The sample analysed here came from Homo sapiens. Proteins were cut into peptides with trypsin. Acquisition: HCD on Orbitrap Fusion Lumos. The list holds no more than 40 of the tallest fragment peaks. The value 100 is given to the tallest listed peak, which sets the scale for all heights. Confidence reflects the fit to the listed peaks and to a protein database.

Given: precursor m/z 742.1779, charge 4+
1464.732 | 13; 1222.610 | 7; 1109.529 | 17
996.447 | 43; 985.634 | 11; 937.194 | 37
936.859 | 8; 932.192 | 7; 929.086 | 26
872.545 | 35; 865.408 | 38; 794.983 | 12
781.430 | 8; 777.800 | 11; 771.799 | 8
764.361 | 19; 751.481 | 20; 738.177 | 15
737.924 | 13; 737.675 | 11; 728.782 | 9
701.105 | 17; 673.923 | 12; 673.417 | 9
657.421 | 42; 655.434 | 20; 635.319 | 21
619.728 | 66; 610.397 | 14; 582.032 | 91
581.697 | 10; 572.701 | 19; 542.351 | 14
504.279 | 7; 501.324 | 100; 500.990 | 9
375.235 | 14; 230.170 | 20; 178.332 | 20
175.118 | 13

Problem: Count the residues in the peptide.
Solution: Peptide length = 19 residues.

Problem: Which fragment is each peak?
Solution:
175.118 → y1
230.170 → intact tag
375.235 → y3
501.324 → b7(3+)
504.279 → y4
582.032 → b9(3+)
619.728 → b10(3+)
635.319 → y5
657.421 → b11(3+)
701.105 → b12(3+)
737.675 → p-18(4+)
737.924 → p-17(4+)
738.177 → p-17(4+) M+1
751.481 → b7(2+)
764.361 → y6
777.800 → b14(3+)
865.408 → y7
872.545 → b9(2+)
929.086 → b10(2+)
985.634 → b11(2+)
996.447 → y8
1109.529 → y9
1222.610 → y10
1464.732 → y12

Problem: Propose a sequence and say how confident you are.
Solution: [+229.1629]-VTIK[+229.1629]K[+229.1629]EDLELIMTEMEISR
Match confidence: 0.99
Competing matches: none

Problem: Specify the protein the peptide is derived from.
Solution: Huntingtin-interacting protein K (HYPK, Q9NX55), residues 80 to 98.

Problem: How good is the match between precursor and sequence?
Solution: By calculation the m/z is 742.1785, which means an error of -0.8 ppm.

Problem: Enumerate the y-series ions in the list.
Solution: y1, y3, y4, y5, y6, y7, y8, y9, y10 and y12.

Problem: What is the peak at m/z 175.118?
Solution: The signal at m/z 175.118 corresponds to y1, namely the last residue (R), charge 1+.